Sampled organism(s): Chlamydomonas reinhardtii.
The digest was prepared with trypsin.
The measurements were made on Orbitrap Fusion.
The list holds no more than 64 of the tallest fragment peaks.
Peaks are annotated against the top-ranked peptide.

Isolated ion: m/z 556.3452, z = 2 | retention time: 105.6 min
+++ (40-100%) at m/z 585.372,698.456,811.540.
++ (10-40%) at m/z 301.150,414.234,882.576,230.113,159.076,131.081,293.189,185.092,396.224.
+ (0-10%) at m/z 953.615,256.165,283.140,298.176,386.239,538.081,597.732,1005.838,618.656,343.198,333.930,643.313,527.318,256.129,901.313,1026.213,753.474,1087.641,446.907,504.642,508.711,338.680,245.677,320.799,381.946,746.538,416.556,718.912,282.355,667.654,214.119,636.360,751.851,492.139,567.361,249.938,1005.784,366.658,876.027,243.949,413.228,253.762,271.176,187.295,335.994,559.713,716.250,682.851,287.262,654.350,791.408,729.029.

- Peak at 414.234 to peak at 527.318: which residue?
  The gap equals 113.084 and corresponds to leucine or isoleucine (L/I), which has a residue mass of 113.084.

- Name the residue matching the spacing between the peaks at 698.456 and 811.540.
  Gap of 113.084 observed, consistent with residue mass 113.084 for leucine or isoleucine (L/I).

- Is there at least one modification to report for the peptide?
  Nope.

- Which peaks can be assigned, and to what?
  585.372	y5
293.189	y5^2+
698.456	y6 +L
811.540	y7 +L
882.576	y8 +A
953.615	y9 +A
159.076	b2 +SA
230.113	b3 +A
301.150	b4 +A
414.234	b5 +L
527.318	b6 +L
271.176	y2-NH3
567.361	y5-H2O
283.140	b4-H2O
396.224	b5-H2O
131.081	a2
386.239	a5
185.092	PS internal
214.119	AAA internal
256.165	AAL internal
298.176	LPS internal

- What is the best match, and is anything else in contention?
  * SAAALLPSLLR, 99%

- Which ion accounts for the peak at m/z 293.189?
  It is y5^2+ at m/z 293.189: the last 5 residues (PSLLR), charge 2+.

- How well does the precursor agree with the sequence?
  The calculated m/z is 556.3453, so the error is -0.2 ppm.

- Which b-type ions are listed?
  b2, b3, b4, b5 and b6.

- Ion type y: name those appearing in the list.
  y5, y6, y7, y8 and y9.